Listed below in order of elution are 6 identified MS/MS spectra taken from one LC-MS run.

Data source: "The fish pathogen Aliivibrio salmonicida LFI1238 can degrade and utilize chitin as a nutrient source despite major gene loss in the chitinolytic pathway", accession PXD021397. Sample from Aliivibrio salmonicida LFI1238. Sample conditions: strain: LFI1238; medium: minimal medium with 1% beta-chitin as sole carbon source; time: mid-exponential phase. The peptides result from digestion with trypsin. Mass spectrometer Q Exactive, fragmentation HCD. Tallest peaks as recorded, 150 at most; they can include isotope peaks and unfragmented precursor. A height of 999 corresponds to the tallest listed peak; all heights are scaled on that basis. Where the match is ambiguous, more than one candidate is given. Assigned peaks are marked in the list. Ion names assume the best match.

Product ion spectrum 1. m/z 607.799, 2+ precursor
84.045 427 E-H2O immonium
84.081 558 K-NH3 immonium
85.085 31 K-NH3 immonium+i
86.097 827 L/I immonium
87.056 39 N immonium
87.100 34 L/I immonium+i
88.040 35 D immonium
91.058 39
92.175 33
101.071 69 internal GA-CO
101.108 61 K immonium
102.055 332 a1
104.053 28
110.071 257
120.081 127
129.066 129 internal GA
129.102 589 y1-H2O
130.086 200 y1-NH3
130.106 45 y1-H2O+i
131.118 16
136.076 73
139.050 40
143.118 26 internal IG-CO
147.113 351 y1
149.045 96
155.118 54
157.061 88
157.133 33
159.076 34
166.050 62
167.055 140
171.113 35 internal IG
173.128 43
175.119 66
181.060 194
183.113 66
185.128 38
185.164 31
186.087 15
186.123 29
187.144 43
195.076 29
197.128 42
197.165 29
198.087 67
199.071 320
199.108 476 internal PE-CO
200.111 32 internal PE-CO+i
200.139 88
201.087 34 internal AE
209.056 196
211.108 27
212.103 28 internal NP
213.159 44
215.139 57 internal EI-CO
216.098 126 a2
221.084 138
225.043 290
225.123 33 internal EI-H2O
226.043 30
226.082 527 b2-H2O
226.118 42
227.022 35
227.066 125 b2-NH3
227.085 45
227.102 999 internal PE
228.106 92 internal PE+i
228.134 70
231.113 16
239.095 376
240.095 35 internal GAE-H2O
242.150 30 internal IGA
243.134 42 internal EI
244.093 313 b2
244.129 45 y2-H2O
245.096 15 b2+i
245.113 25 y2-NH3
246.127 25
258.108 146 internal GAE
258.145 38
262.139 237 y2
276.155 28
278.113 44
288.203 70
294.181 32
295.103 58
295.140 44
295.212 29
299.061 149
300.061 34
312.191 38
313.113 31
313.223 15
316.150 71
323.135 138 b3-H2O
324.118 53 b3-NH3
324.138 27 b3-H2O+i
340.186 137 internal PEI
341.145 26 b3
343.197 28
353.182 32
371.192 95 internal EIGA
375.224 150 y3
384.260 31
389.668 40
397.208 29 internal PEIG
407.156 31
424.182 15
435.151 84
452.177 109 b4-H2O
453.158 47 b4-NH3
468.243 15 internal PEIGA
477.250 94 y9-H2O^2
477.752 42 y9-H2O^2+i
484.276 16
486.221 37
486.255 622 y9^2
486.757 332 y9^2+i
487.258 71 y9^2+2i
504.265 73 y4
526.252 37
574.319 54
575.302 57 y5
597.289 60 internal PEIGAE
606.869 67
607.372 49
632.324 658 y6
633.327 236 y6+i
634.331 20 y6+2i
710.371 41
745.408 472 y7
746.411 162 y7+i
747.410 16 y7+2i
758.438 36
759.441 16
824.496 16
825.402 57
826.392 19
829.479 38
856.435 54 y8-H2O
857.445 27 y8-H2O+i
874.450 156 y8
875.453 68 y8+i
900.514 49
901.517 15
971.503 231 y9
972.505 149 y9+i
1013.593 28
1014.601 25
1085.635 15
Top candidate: ENPEIGAELDK
Reliability: 0.99
Modified residues: none
Chemical formula: C51H83N13O21
Monoisotopic mass: 1213.5826 Da
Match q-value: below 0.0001
Order not fixed by the main ion series: E1-N2
Likely also present: KALAAALGQIEK, charge 2, m/z 606.87; its peaks: 200.139 is b2, 276.155 is y2, 313.223 is b3, 384.260 is b4, 574.319 is y5, 758.438 is y7, 824.496 is b9, 829.479 is y8, 900.514 is y9, 1013.593 is y10

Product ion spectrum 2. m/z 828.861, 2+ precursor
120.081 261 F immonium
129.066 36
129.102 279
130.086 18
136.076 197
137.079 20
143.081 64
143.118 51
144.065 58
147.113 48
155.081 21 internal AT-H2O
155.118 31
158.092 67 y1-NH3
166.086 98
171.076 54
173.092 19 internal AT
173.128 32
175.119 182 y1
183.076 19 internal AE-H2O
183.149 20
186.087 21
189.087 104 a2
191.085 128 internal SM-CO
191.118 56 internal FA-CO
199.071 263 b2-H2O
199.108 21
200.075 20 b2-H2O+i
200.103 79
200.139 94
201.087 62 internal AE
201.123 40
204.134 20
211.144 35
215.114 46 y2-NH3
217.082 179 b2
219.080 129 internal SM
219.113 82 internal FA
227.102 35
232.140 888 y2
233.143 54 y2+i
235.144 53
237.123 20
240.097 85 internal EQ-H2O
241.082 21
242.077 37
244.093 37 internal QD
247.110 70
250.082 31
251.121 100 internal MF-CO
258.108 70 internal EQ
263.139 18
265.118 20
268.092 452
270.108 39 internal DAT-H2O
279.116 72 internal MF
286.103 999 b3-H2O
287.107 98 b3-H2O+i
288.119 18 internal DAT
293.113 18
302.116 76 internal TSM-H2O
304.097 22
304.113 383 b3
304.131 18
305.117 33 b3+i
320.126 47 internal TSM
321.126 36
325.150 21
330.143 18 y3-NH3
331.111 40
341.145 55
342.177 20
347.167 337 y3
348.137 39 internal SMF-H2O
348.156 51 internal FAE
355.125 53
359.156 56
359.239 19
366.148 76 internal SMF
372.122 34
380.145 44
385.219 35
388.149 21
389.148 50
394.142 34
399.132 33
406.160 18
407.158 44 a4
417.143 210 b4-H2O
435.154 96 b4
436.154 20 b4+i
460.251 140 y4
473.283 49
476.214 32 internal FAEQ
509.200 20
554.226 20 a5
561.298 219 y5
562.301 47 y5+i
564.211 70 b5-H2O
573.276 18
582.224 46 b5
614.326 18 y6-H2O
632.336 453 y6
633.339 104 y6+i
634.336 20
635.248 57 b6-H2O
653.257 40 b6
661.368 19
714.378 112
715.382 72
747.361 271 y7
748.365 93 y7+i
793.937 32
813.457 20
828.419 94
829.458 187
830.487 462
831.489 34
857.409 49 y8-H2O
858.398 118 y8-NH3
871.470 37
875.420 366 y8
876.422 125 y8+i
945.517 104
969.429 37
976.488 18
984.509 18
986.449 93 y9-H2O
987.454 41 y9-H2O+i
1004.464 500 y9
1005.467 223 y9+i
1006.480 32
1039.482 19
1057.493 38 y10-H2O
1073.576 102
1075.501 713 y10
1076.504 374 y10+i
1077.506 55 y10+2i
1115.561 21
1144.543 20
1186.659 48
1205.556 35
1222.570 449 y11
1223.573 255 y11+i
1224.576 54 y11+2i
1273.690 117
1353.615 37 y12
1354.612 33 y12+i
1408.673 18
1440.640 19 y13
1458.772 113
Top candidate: DTSMFAEQDATIDGR
Reliability: 0.99
Modified residues: none
Chemical formula: C67H105N19O28S
Monoisotopic mass: 1655.7097 Da
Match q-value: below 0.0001
Order not fixed by the main ion series: D1-T2
Likely also present: AKGQSLQDPFLNALR, charge 2, m/z 829.45; its peaks: 200.139 is b2, 359.239 is y3, 385.219 is b4, 473.283 is y4, 828.419 is b8, 830.487 is y7, 945.517 is y8, 1073.576 is y9, 1186.659 is y10, 1273.690 is y11, 1458.772 is y13

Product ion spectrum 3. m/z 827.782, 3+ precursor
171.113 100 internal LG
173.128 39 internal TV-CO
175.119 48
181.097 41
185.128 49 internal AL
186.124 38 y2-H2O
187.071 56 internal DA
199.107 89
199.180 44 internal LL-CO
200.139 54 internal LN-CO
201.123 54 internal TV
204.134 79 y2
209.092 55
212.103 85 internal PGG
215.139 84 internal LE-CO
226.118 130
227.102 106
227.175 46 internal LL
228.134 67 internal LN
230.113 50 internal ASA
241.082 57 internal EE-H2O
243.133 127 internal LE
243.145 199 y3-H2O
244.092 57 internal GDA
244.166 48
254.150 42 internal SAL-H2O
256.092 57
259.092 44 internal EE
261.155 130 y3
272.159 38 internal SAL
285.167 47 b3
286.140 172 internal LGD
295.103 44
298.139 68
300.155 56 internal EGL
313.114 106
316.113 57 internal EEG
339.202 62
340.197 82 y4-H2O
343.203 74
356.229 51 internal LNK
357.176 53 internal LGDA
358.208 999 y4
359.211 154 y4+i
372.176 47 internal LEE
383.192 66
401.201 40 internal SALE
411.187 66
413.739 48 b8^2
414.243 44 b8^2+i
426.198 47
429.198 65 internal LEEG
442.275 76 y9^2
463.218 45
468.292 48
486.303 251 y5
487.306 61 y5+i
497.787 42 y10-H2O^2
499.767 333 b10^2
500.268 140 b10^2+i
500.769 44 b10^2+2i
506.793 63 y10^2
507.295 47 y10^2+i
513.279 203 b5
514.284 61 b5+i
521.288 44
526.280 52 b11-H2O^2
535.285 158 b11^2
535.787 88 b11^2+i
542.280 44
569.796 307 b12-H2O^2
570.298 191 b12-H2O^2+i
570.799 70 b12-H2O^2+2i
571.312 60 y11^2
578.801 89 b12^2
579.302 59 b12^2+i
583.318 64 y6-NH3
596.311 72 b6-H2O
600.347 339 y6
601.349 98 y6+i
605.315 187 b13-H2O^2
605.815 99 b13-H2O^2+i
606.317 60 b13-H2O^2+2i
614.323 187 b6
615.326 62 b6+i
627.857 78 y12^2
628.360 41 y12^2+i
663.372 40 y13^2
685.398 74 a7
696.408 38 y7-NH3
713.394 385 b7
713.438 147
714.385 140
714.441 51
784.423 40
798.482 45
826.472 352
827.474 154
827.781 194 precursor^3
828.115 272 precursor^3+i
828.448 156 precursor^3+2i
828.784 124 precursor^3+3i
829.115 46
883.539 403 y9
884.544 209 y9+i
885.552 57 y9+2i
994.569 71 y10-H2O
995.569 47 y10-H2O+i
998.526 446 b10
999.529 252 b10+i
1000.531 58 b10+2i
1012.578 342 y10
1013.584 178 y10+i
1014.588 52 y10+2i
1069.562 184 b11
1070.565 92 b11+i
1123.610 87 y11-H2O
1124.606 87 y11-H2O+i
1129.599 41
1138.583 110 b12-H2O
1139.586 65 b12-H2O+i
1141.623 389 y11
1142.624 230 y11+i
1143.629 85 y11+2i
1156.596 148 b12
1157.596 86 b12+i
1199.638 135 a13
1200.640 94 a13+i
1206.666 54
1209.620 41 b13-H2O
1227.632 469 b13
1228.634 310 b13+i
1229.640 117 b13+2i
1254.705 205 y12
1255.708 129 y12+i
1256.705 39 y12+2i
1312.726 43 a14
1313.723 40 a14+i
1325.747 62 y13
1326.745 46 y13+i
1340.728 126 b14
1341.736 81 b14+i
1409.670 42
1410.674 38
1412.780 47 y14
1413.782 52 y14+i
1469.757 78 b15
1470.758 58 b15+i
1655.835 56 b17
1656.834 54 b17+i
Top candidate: AGRIDTVLGDASALEEGLLNKPGGK
Reliability: 0.99
Modified residues: none
Chemical formula: C106H181N31O37
Monoisotopic mass: 2480.3235 Da
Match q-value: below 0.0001
Order not fixed by the main ion series: A1-R3, I4-D5, G9-D10, G24-K25

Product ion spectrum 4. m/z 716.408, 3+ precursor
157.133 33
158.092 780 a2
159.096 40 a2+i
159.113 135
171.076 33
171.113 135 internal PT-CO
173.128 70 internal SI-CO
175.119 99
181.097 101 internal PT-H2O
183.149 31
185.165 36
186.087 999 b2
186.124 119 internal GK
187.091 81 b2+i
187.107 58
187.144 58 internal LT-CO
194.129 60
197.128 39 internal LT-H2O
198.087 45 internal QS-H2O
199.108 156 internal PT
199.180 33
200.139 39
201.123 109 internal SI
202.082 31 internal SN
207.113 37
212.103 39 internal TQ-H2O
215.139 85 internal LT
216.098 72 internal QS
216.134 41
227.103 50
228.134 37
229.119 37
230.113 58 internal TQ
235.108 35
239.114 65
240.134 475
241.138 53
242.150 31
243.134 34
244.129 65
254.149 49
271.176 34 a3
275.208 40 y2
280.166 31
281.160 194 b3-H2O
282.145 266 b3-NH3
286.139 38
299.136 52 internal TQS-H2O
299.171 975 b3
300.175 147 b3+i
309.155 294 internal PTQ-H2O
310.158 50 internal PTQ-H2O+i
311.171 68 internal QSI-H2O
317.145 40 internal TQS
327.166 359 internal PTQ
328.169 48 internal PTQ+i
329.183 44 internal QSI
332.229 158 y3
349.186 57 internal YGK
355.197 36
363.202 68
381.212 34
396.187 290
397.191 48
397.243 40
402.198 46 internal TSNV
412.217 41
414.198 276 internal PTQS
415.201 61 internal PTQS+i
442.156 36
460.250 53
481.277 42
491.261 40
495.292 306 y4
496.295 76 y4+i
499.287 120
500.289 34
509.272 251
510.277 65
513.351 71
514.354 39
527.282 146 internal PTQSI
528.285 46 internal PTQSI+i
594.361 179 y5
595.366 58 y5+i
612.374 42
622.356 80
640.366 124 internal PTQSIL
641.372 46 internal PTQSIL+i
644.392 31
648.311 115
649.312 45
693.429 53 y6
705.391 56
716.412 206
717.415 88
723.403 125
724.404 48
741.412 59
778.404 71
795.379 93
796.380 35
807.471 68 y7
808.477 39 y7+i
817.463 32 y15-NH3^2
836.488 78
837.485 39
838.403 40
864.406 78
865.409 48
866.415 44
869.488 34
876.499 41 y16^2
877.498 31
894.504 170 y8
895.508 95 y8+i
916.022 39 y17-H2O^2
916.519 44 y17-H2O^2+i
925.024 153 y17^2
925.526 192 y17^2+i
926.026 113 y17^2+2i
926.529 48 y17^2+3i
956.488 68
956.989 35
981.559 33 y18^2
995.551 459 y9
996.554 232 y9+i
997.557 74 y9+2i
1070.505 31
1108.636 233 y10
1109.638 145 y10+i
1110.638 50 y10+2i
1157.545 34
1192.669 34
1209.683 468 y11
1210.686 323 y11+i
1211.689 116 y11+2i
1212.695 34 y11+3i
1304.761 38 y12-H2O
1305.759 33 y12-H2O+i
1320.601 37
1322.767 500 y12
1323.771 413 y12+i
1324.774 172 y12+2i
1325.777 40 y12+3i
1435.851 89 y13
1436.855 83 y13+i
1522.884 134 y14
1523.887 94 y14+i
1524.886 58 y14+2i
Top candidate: NAIPTQSILTITSNVVYGKK
Reliability: 0.99
Modified residues: none
Chemical formula: C96H163N25O30
Monoisotopic mass: 2146.1998 Da
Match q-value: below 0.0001
Order not fixed by the main ion series: N1-A2, T5-Q6
Likely also present: SVGIDPEKYSGFAFGMGVER, charge 3, m/z 716.01; its peaks: 175.119 is y1, 187.107 is b2, 244.129 is b3, 460.250 is y4, 648.311 is y6, 795.379 is y7, 866.415 is y8, 1070.505 is y10, 1157.545 is y11, 1320.601 is y12

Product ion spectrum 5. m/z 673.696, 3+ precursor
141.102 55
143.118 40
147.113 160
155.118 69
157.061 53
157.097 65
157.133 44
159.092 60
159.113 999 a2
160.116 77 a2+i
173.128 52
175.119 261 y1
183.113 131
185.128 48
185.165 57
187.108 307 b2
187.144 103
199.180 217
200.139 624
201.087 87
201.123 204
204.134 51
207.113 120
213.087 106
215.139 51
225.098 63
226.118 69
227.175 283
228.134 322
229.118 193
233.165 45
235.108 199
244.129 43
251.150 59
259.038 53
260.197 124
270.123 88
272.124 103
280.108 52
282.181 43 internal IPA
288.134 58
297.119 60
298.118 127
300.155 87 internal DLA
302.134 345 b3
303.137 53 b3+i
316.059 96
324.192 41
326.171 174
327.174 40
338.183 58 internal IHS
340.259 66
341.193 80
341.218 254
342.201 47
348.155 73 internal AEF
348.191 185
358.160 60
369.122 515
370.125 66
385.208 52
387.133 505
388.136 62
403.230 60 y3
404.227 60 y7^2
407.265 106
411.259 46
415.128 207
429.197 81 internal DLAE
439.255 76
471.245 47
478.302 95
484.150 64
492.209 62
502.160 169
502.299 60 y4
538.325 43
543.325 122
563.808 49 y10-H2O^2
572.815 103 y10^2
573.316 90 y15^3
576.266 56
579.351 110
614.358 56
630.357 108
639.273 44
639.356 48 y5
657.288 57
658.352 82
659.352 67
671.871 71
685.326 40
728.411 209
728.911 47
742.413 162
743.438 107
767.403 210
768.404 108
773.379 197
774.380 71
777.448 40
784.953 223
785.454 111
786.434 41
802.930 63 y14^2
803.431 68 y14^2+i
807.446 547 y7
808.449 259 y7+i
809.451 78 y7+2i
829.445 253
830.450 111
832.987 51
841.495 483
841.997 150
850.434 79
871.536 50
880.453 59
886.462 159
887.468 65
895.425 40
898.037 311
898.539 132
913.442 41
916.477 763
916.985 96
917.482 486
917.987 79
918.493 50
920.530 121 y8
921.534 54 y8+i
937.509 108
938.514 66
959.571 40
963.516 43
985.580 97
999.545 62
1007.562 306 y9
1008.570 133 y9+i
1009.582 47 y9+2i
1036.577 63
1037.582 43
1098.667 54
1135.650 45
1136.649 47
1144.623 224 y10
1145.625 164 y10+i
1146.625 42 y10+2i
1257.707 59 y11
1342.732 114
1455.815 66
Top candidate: SVDLAEFIHSIPAHVLDR
Reliability: 0.99
Modified residues: none
Chemical formula: C91H143N25O27
Monoisotopic mass: 2018.0585 Da
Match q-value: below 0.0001
Order not fixed by the main ion series: S1-V2, A5-F7, P12-A13, L16-D17

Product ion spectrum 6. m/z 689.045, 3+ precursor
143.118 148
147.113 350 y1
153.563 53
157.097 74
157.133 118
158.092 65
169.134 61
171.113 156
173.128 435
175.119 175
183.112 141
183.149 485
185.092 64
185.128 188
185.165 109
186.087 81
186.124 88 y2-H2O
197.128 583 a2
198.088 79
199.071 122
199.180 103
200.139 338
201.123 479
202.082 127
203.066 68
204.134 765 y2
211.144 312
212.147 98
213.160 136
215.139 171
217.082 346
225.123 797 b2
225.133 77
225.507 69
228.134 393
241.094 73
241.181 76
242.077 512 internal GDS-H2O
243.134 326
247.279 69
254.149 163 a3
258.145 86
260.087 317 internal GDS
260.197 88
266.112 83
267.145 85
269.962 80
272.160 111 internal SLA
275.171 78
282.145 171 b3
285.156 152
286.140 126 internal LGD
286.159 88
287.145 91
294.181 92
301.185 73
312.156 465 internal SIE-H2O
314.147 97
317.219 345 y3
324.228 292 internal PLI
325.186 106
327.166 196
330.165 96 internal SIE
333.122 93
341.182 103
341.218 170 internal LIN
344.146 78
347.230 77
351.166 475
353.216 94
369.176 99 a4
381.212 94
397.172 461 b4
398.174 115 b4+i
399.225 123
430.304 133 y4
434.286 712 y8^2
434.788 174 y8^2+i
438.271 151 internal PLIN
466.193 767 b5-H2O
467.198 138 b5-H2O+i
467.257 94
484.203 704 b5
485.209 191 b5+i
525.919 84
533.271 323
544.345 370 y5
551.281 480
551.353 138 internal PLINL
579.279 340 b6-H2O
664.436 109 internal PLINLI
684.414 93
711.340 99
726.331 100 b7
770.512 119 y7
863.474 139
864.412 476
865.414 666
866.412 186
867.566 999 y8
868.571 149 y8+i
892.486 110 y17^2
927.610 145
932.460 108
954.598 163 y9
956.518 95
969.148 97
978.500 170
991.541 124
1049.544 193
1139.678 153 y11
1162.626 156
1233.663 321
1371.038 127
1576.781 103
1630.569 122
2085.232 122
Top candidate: [-17.0265]-QLGDSIESLANSPLINLIGK
Reliability: 0.99
Modified residues: cyclisation to pyroglutamate on the N-terminus
Chemical formula: C91H153N23O31
Monoisotopic mass: 2064.1103 Da
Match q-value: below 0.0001
Order not fixed by the main ion series: Q1-L2, I6-E7, S8-L9, A10-N11